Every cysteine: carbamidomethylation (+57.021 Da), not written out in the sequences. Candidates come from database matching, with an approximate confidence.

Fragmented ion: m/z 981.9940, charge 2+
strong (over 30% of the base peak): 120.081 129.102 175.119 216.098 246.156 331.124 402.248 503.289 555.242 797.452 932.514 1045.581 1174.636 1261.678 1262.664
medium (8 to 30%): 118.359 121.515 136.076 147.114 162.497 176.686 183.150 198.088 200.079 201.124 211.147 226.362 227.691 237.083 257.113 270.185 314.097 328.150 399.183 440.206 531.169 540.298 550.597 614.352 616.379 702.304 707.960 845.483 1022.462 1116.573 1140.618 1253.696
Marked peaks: y1 +R = 175.119, y2 +A = 246.156, y4 +GV = 402.248, y5 +T = 503.289, y6 +L = 616.379, y8 +TQ = 845.483, y9 +S = 932.514, y10 +L = 1045.581, y11 +E = 1174.636, y12 +S = 1261.678, b4 = 440.206, b5 +D = 555.242, b6 +F = 702.304, int SQ-H2O = 198.088, int IS = 201.124, int SQ = 216.098, int SQD = 331.124, immonium F = 120.081
Proposed peptide: (-17.03)-QISQDFSELSTQLTGVAR
Confidence: 99%
Mods: cyclisation to pyroglutamate on the N-terminus
Molecular formula: C84H135N23O31
Precursor error: +2.0 ppm
Share of listed intensity explained: 56%
From protein: Vacuolar fusion protein MON1 homolog A (MON1A, Q86VX9)
Taxon: Homo sapiens

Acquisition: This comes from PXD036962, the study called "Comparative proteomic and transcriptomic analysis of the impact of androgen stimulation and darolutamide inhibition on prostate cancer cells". Sample: Homo sapiens. Sample conditions: strain: VCaP; material: prostate cancer cell line. Proteolysis: trypsin. The spectra come from Q Exactive Plus, and fragmentation was by HCD.